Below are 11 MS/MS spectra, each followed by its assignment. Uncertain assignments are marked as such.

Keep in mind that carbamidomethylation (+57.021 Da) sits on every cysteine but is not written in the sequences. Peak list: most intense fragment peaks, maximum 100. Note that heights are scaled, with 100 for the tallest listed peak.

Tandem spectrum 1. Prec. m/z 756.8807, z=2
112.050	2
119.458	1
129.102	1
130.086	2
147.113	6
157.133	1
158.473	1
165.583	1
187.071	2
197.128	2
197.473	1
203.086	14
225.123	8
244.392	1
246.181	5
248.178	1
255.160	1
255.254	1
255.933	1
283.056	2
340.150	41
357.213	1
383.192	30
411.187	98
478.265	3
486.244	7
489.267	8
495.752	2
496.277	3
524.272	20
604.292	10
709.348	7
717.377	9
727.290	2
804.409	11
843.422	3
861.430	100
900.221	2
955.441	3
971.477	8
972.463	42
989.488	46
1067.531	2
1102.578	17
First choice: [-17.0265]-QLDALQGSLDNEVK
P(correct): 99%
Could also be: none in contention
Peaks accounted for: 129.102 y1-18; 130.086 y1-17; 147.113 y1; 187.071 int. DA; 197.128 a2; 225.123 b2; 246.181 y2; 340.150 b3; 357.213 y3-18; 383.192 a4; 411.187 b4; 486.244 y9-18^2; 489.267 y4; 496.277 a5; 524.272 b5; 604.292 y5; 709.348 b7; 717.377 y6; 804.409 y7; 843.422 y8-18; 861.430 y8; 971.477 y9-18; 972.463 y9-17; 989.488 y9; 1102.578 y10

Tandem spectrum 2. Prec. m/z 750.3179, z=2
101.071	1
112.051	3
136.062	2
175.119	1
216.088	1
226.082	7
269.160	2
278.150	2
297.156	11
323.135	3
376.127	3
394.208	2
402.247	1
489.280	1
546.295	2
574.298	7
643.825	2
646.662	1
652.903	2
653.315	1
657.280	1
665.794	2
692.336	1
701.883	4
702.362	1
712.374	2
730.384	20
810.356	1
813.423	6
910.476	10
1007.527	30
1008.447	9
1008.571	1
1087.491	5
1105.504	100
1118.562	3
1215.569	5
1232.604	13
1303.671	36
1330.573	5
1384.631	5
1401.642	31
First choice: VS[+79.9663]QPPT[+79.9663]PSGSLNR
P(correct): 95%
Could also be: VS[+79.9663]QPPTPS[+79.9663]GSLNR (5%)
Peaks accounted for (first sequence): 101.071 Imm-Q; 175.119 y1; 297.156 b3-98; 376.127 int. PPT[+79.9663]; 394.208 b4-98; 402.247 y3; 489.280 y4; 546.295 y5; 712.374 y7-18; 730.384 y7; 813.423 y8-98; 910.476 y9-98; 1007.527 y10-98; 1008.447 y9; 1087.491 y10-18; 1105.504 y10; 1215.569 y11-18

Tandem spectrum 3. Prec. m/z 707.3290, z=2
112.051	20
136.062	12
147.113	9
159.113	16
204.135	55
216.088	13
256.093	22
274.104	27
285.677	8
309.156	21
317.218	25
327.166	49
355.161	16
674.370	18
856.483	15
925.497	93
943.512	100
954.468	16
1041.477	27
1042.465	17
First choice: EGSVSS[+79.9663]LDELLGK
P(correct): 95%
Could also be: none in contention
From protein: Uncharacterized protein (A0A913Y7Q5)
Peaks accounted for: 147.113 y1; 204.135 y2; 256.093 b3-18; 274.104 b3; 317.218 y3; 355.161 b4-18; 674.370 y6; 856.483 y8-98; 943.512 y9-98; 954.468 y8; 1041.477 y9

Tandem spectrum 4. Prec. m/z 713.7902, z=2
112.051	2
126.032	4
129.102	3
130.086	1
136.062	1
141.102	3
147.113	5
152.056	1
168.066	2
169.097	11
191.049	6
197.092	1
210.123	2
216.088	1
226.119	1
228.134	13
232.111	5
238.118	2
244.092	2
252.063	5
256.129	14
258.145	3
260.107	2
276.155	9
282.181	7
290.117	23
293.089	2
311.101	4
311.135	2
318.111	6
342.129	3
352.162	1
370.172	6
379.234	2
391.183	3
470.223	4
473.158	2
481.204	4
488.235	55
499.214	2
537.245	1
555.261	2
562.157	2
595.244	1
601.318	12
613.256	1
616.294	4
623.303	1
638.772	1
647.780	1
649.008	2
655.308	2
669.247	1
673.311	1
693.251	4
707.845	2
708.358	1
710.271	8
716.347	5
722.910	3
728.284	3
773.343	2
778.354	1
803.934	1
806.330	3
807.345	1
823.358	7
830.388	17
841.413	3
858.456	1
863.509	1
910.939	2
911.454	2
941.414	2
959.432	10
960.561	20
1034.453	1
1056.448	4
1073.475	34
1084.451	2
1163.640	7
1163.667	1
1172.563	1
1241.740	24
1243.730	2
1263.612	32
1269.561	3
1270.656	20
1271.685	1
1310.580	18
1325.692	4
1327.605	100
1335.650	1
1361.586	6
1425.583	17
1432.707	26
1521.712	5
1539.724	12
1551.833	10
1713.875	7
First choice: S[+79.9663]SVNENDLPDEK
P(correct): 50%
Could also be: SS[+79.9663]VNENDLPDEK (45%)
From protein: SEC7 domain-containing protein (A0A913X1W0)
Peaks accounted for (first sequence): 129.102 y1-18; 130.086 y1-17; 147.113 y1; 256.129 b3-98; 258.145 y2-18; 276.155 y2; 342.129 int. PDE; 370.172 b4-98; 391.183 y3; 470.223 y4-18; 488.235 y4; 499.214 b5-98; 537.245 y9^2; 601.318 y5; 613.256 b6-98; 716.347 y6; 728.284 b7-98; 830.388 y7; 941.414 y8-18; 959.432 y8; 1056.448 y9-17; 1073.475 y9

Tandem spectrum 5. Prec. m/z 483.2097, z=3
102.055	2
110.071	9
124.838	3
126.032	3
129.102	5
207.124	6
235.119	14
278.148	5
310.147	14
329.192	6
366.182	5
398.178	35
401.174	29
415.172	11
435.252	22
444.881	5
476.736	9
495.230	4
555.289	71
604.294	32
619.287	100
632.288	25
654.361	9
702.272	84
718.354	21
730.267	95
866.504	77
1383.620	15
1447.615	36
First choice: DRGS[+79.9663]PHVPEM[+15.9949]AR
P(correct): 90%
Could also be: none in contention
From protein: Histone deacetylase complex subunit SAP130 C-terminal domain-containing protein (A0A913XCG3)
Peaks accounted for: 102.055 Imm-E; 110.071 Imm-H; 207.124 int. PH-28; 235.119 int. PH; 278.148 y5-64^2; 310.147 y5^2; 329.192 y3-64; 366.182 b7-98^2; 398.178 b4-98; 415.172 b7^2; 476.736 y8^2; 495.230 b5-98; 555.289 y5-64; 619.287 y5; 632.288 b6-98; 654.361 y6-64; 702.272 a6; 718.354 y6; 730.267 b6; 1447.615 precursor

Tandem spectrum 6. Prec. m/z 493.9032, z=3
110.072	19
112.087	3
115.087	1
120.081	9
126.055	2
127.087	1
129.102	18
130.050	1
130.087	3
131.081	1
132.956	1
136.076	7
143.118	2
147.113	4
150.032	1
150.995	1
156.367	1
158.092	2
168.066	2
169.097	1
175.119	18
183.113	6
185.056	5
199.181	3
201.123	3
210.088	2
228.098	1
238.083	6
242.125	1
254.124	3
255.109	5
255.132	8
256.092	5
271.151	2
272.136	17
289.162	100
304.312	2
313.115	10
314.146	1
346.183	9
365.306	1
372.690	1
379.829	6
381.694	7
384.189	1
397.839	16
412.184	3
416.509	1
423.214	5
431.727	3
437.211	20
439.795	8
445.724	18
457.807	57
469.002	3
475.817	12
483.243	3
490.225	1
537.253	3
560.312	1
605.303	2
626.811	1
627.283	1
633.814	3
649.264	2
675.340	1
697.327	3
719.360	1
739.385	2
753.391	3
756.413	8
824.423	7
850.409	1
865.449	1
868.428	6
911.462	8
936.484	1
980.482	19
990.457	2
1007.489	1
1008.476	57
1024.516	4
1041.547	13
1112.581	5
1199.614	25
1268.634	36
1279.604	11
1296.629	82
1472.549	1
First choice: IS[+79.9663]SAGVERPVDNR
P(correct): 55%
Could also be: ISS[+79.9663]AGVERPVDNR (45%)
Peaks accounted for (first sequence): 112.087 Imm-R-17; 158.092 y1-17; 175.119 y1; 183.113 b2-98; 271.151 y2-18; 272.136 y2-17; 289.162 y2; 739.385 y6-17; 756.413 y6; 868.428 y7-17; 1024.516 y9-17; 1041.547 y9; 1112.581 y10; 1199.614 y11; 1268.634 y12-98

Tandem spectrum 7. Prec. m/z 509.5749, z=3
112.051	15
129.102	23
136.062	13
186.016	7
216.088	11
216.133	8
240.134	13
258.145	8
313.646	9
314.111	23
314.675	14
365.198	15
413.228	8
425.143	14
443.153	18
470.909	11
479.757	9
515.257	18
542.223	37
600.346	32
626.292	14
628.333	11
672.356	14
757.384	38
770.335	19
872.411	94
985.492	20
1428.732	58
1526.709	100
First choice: LRQETEDIT[+79.9663]VDK
P(correct): 90%
Could also be: none in contention
From protein: Alpha-2-macroglobulin bait region domain-containing protein (A0A913YPM4)
Peaks accounted for: 129.102 y1-18; 314.675 b5^2; 515.257 int. RQET; 542.223 y4; 672.356 y6-98; 757.384 b6; 770.335 y6; 872.411 b7; 985.492 b8; 1526.709 precursor

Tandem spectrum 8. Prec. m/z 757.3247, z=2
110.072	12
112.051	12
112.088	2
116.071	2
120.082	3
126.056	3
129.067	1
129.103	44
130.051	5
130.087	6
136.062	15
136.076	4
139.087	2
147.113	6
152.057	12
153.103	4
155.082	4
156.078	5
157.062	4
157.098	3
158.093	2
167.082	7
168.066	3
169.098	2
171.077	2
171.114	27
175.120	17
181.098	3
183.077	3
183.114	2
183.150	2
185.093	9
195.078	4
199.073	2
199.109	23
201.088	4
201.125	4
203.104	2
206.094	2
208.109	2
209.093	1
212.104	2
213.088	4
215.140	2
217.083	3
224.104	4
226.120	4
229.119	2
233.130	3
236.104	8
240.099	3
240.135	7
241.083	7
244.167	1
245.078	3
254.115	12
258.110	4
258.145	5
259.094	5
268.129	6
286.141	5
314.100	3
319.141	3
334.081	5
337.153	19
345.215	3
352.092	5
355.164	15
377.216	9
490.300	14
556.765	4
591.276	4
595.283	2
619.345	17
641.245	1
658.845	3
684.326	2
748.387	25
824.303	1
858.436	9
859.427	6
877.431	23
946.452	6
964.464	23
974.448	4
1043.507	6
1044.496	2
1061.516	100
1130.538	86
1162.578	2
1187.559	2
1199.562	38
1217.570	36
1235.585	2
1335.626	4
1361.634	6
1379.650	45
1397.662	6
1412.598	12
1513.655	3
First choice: TPSS[+79.9663]PSEEELTTR
P(correct): 99%
Could also be: none in contention
From protein: SAM domain-containing protein (A0A913Y4Y8)
Peaks accounted for: 112.088 Imm-R-17; 157.098 int. PS-28; 158.093 y1-17; 167.082 int. PS-18; 171.114 a2; 175.120 y1; 181.098 b2-18; 185.093 int. PS; 199.073 int. SE-18; 199.109 b2; 203.104 int. TT; 215.140 int. LT; 217.083 int. SE; 241.083 int. EE-18; 258.145 a3; 259.094 int. EE; 268.129 b3-18; 286.141 b3; 334.081 int. PSS[+79.9663]-18; 352.092 int. PSS[+79.9663]; 355.164 b4-98; 377.216 y3; 490.300 y4; 619.345 y5; 748.387 y6; 859.427 y7-18; 877.431 y7; 946.452 y8-18; 964.464 y8; 1043.507 y9-18; 1044.496 y9-17; 1061.516 y9; 1130.538 y10-98; 1217.570 y11-98; 1412.598 y12; 1513.655 precursor

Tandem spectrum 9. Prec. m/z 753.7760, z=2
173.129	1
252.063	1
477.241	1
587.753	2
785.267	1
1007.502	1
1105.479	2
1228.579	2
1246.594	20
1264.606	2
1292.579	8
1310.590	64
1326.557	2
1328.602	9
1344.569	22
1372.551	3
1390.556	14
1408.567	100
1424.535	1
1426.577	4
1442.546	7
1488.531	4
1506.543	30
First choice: SM[+15.9949]S[+79.9663]RTGS[+79.9663]FGSTGR
P(correct): 55%
Could also be: SM[+15.9949]S[+79.9663]RT[+79.9663]GSFGSTGR (20%); S[+79.9663]M[+15.9949]SRTGS[+79.9663]FGSTGR (10%)
From protein: N-myc downstream regulated (A0A913X1D2)
Peaks accounted for (first sequence): 477.241 y5; 587.753 y11-98^2; 785.267 b7-98; 1007.502 y10-98; 1105.479 y10; 1506.543 precursor

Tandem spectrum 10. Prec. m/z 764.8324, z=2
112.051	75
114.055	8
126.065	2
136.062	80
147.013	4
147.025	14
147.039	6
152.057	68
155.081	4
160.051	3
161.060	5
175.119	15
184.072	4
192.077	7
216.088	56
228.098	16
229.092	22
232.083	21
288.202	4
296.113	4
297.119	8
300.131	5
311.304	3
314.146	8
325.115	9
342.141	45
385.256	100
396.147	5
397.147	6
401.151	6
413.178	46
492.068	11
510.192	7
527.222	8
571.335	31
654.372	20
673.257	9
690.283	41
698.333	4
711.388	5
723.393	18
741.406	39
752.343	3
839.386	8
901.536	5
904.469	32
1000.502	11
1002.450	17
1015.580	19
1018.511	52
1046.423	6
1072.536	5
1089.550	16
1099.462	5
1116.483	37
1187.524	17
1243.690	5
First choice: [+42.0106]-ANNANYST[+79.9663]WPIR
P(correct): 98%
Could also be: none in contention
From protein: START domain-containing protein (A0A913YAM3)
Peaks accounted for: 114.055 b1; 175.119 y1; 228.098 b2; 229.092 int. NN; 288.202 y2; 300.131 int. NNA; 314.146 a3; 325.115 b3-17; 342.141 b3; 385.256 y3; 396.147 b4-17; 413.178 b4; 510.192 b5-17; 527.222 b5; 571.335 y4; 654.372 y5-98; 673.257 b6-17; 690.283 b6; 741.406 y6-98; 752.343 y5; 839.386 y6; 904.469 y7-98; 1002.450 y7; 1018.511 y8-98; 1046.423 b9-98; 1089.550 y9-98; 1099.462 y8-17; 1116.483 y8; 1187.524 y9

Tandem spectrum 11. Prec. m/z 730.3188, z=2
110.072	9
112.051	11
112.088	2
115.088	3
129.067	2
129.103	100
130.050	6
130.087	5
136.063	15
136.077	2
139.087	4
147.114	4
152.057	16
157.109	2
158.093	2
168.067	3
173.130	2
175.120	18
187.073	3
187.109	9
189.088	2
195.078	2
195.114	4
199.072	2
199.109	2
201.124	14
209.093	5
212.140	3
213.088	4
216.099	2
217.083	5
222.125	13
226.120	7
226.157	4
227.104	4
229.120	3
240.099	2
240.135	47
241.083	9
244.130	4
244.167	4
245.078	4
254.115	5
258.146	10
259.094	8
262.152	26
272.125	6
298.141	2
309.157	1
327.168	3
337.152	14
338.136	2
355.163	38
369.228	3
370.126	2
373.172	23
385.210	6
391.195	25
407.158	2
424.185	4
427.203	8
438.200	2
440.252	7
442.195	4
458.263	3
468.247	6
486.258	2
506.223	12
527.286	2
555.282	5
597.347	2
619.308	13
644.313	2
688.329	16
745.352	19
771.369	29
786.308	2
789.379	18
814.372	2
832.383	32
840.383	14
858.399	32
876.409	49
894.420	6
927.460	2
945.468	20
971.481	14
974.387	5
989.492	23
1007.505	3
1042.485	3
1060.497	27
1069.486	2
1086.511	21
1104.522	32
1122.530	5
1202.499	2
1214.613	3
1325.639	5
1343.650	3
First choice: EKDLSTS[+79.9663]LDESR
P(correct): 99%
Could also be: none in contention
From protein: Rootletin-like coiled-coil domain-containing protein (A0A913X998)
Peaks accounted for: 112.088 Imm-R-17; 157.109 y1-18; 158.093 y1-17; 175.120 y1; 240.135 b2-18; 258.146 b2; 262.152 y2; 355.163 b3-18; 373.172 b3; 391.195 y3; 458.263 a4; 468.247 b4-18; 486.258 b4; 506.223 y4; 555.282 b5-18; 619.308 y5; 688.329 y6-98; 786.308 y6; 789.379 y7-98; 876.409 y8-98; 971.481 b9-98; 974.387 y8; 989.492 y9-98; 1104.522 y10-98; 1202.499 y10

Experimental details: Organism(s): Exaiptasia diaphana. Digestion was done with trypsin. Processing: isotope clusters collapsed and converted to charge 1; other peaks left as measured.